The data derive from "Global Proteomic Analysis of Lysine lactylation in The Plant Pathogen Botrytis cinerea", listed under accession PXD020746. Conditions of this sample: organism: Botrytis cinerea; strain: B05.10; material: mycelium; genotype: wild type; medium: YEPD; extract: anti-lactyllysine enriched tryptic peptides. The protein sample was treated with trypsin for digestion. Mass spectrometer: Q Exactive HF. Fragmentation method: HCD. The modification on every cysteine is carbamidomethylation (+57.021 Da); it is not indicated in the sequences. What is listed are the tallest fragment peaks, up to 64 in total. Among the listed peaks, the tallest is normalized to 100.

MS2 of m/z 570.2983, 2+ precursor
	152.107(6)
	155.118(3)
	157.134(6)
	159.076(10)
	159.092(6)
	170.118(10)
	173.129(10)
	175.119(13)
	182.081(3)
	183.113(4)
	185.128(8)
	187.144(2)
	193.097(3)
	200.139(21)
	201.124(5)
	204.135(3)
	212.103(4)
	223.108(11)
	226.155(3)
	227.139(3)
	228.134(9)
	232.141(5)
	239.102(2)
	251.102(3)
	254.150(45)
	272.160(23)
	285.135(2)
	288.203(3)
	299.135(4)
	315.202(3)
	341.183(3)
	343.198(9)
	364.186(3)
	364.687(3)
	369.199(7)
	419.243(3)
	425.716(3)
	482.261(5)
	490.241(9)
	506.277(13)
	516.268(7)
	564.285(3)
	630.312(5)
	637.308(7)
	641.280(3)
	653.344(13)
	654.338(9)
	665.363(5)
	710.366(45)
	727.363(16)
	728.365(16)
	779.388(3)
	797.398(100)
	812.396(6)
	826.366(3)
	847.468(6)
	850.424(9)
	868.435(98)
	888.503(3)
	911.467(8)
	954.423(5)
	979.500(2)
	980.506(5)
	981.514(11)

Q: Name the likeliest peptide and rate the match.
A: ASIASGFSMIR
How sure: 0.99

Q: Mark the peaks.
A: 157.134 (internal IA-28), 159.076 (b2), 173.129 (internal SI-28), 175.119 (y1), 183.113 (internal SI-18), 185.128 (internal IA), 201.124 (internal SI), 254.150 (b3-18), 272.160 (b3), 288.203 (y2), 315.202 (a4), 343.198 (b4), 419.243 (y3), 425.716 (y8-18^2), 482.261 (y9-18^2), 506.277 (y4), 653.344 (y5), 710.366 (y6), 779.388 (y7-18), 797.398 (y7), 850.424 (y8-18), 868.435 (y8), 981.514 (y9)

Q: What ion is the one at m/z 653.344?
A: m/z 653.344 = y5; the last 5 residues (FSMIR), charge 1+.

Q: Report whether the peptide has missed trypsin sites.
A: None were missed.

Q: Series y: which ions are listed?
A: y1, y2, y3, y4, y5, y6, y7, y8 and y9.